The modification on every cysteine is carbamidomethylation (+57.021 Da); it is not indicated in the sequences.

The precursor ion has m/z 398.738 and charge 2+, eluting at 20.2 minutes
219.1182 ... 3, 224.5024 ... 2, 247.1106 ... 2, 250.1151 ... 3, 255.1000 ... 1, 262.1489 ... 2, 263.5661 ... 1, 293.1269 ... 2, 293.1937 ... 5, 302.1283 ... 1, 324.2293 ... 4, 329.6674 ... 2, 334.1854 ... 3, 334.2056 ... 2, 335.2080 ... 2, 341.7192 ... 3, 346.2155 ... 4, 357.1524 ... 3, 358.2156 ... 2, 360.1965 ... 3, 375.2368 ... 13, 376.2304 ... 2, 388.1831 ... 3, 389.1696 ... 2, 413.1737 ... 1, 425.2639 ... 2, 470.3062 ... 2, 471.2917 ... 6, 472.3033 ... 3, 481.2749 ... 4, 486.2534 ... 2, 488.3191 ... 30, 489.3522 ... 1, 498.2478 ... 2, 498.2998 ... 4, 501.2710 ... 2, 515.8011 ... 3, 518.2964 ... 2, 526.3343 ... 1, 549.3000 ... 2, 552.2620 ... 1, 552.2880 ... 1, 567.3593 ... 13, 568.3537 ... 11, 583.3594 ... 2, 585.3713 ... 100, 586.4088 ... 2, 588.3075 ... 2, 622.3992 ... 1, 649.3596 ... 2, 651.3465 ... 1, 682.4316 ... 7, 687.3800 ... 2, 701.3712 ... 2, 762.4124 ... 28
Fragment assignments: 262.1489 -> y2 +SR | 375.2368 -> y3 +L | 488.3191 -> y4 +L | 585.3713 -> y5 +P | 293.1937 -> y5 2+ | 682.4316 -> y6 +P | 341.7192 -> y6 2+ | 358.2156 -> y3-NH3 | 470.3062 -> y4-H2O | 471.2917 -> y4-NH3 | 567.3593 -> y5-H2O | 568.3537 -> y5-NH3 | 518.2964 -> b5-NH3 | 324.2293 -> PLL internal
Candidate: NPPLLSR - 99%
Molecular formula: C35H61N11O10
Monoisotopic mass: 795.4603 Da
Cleavages seen: 5 of 6
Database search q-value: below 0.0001
Taxon: Brucella abortus
Order not shown by the fragments: S6-R7

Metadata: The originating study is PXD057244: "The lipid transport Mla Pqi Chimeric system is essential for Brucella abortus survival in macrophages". Source organism: Brucella abortus. Sample details: material: cell lysate; extract: Strep-tag affinity pull-down of MpcA (MagStrep XT beads). Enzyme: trypsin. Mass spectrometer used: timsTOF Pro.